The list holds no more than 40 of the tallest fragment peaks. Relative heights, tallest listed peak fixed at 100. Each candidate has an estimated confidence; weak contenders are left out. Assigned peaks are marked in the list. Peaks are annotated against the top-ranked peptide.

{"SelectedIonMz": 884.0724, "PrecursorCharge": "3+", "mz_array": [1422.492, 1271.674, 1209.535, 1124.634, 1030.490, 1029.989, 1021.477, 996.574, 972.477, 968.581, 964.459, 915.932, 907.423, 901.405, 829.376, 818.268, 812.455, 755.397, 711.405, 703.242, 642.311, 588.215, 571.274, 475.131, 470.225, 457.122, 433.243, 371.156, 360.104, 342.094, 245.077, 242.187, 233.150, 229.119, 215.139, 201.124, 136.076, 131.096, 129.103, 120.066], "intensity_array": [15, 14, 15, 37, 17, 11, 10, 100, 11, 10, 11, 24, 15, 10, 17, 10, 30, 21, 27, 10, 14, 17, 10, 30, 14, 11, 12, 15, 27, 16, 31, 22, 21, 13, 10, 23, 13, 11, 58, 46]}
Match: no reliable match
Observed mass: 2649.195 Da

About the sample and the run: This sample is of Arabidopsis thaliana origin. Arabidopsis transgenic plants expressing TurboID alone or fused to MKK1 or MKK2 were grown with biotin and estradiol, given a short wind treatment, and analysed by proximity-labeling biotinylproteomics with 15N/14N metabolic labeling. The aim was to find proteins near MKK1 and MKK2 in wind force signaling. Sample conditions: material: aerial parts; treatment: wind 4 m/s for 5 min; genotype: MKK1-TurboID transgenic. Spectra from Orbitrap Fusion Lumos.